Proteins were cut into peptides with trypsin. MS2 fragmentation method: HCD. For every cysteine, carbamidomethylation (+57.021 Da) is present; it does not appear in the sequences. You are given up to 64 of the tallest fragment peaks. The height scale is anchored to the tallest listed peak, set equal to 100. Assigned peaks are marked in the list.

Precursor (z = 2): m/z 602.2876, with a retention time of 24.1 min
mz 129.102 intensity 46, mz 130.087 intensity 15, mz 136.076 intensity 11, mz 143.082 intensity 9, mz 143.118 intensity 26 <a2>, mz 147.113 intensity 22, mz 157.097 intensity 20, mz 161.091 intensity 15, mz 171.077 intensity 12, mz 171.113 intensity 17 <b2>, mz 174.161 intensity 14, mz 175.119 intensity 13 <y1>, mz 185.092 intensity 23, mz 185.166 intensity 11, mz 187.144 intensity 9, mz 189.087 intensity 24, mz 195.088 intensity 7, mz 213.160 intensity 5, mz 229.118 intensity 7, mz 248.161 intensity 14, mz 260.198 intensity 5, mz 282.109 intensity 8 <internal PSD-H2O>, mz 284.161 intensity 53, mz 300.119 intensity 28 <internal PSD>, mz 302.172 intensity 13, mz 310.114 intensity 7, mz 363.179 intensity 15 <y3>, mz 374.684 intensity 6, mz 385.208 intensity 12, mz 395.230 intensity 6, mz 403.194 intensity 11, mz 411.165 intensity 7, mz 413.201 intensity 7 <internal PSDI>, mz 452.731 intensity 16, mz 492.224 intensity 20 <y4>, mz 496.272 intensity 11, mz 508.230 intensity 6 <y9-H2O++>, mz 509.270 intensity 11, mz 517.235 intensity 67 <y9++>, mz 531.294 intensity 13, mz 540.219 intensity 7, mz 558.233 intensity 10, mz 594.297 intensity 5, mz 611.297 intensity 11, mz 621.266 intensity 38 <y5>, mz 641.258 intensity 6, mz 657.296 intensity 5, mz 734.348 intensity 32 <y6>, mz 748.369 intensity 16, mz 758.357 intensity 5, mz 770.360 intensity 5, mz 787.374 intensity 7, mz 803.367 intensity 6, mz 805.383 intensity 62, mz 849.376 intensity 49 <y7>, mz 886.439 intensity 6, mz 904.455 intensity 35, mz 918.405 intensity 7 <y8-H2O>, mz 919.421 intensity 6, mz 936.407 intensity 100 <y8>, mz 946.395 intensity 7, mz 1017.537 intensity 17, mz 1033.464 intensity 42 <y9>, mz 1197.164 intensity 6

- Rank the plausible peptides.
  VAPSDIEEGMR (0.99)

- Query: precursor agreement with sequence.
  The theoretical m/z is 602.2873, which gives an error of +0.4 ppm.

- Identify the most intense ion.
  m/z 936.407 is labelled y8, which refers to the last 8 residues (SDIEEGMR), charge 1+.

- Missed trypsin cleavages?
  None.

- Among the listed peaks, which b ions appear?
  b2.